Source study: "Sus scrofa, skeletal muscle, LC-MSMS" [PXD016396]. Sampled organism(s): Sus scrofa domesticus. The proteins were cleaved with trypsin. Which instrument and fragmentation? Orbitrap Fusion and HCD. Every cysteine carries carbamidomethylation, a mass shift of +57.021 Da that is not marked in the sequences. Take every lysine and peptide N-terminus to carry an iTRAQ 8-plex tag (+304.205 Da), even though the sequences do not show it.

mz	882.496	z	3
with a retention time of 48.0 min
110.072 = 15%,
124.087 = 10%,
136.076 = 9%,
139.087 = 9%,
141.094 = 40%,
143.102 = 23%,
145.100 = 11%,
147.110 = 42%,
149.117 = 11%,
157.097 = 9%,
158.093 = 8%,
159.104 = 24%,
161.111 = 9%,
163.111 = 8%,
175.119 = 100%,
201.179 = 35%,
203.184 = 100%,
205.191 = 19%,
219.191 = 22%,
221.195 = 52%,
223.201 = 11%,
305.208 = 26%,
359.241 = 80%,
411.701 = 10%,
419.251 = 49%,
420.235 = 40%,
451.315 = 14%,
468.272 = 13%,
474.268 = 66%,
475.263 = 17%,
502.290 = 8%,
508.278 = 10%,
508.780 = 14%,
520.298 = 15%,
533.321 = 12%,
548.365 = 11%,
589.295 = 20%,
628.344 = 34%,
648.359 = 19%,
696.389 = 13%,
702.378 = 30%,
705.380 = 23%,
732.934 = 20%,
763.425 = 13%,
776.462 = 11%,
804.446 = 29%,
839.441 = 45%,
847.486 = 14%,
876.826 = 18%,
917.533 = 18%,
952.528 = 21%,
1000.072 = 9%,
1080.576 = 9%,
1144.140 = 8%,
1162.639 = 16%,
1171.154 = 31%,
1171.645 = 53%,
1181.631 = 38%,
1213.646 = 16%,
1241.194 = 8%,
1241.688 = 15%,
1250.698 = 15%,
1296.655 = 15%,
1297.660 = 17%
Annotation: 175.119 is y1 +R, 359.241 is y3 +AI, 474.268 is y4 +D, 589.295 is y5 +D, 702.378 is y6 +L, 839.441 is y7 +H, 952.528 is y8 +L, 1080.576 is y9 +Q, 1181.631 is y10 +T, 1296.655 is y11 +D, 419.251 is b1 +N, 520.298 is b2 +T, 648.359 is b3 +Q, 705.380 is b4 +G, 804.446 is b5 +V, 917.533 is b6 +L, 732.934 is b8 2+ +KD, 847.486 is b10 2+ +TQ, 1144.140 is b15 2+, 158.093 is y1-NH3, 411.701 is y7-NH3 2+, 502.290 is b2-H2O, 1171.154 is b16-NH3 2+, 776.462 is a5, 876.826 is prec-NH3 3+, 157.097 is int(GV), 110.072 is H immonium, 1297.660 is y11 isotope
What it could be:
* NTQGVLKDTQLHLDDAIR: very strong
Chemical formula: C100[13C]14H193N33[15N]2O36
Calculated mass: 2644.4758 Da
Share of listed intensity explained: 49%
Measured neutral mass: 2644.466 Da
Stretches of unproven order: A16-I17